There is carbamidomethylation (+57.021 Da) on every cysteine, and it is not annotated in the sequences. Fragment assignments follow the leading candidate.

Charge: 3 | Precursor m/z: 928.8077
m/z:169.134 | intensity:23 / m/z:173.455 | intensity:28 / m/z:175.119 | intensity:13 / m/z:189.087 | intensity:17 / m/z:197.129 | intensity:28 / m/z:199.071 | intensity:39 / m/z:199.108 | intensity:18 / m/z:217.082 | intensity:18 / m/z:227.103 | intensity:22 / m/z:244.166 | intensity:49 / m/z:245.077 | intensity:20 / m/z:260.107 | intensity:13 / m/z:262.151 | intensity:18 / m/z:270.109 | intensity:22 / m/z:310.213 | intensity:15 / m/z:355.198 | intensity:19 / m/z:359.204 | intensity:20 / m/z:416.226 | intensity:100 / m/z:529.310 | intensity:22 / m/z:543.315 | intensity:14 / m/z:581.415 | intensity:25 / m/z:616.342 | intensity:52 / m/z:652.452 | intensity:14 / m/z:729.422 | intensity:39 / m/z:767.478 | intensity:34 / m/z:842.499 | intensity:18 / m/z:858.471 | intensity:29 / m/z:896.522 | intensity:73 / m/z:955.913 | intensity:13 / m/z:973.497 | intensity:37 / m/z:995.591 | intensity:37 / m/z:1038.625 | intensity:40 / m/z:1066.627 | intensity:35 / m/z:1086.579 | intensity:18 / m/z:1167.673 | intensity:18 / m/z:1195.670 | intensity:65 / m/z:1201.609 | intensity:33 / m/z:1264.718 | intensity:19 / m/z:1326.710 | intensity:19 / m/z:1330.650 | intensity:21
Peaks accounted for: 175.119 [y1 +R] | 262.151 [y2 +S] | 359.204 [y3 +P] | 416.226 [y4 +G] | 529.310 [y5 +I] | 616.342 [y6 +S] | 729.422 [y7 +L] | 858.471 [y8 +E] | 973.497 [y9 +D] | 1086.579 [y10 +L] | 1201.609 [y11 +D] | 1330.650 [y12 +E] | 581.415 [b5] | 652.452 [b6 +A] | 767.478 [b7 +D] | 896.522 [b8 +E] | 995.591 [b9 +V] | 1066.627 [b10 +A] | 1195.670 [b11 +E] | 1326.710 [b12 +M] | 1167.673 [a11] | 217.082 [int. DE-CO] | 245.077 [int. DE] | 260.107 [int. MQ] | 355.198 [int. SIGP]
Plausible peptides:
1) RLVLVADEVAEMQEDLDELSIGPSR, 0.99
Elemental formula: C118H198N32O43S | Monoisotopic mass: 2783.4011 Da | Share of listed intensity explained: 69% | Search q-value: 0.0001 | Organism: Fusobacterium nucleatum | Order taken from the database: R1-V5

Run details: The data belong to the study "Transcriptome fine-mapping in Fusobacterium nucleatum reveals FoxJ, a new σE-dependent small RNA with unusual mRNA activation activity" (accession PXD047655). Sample organism: Fusobacterium nucleatum subsp. nucleatum ATCC 23726. Sample conditions: strain: ATCC 23726; material: cells; genome: NZ_CP028109.1. The enzyme used for digestion was trypsin. Fragmentation by HCD; spectra measured on Orbitrap Fusion.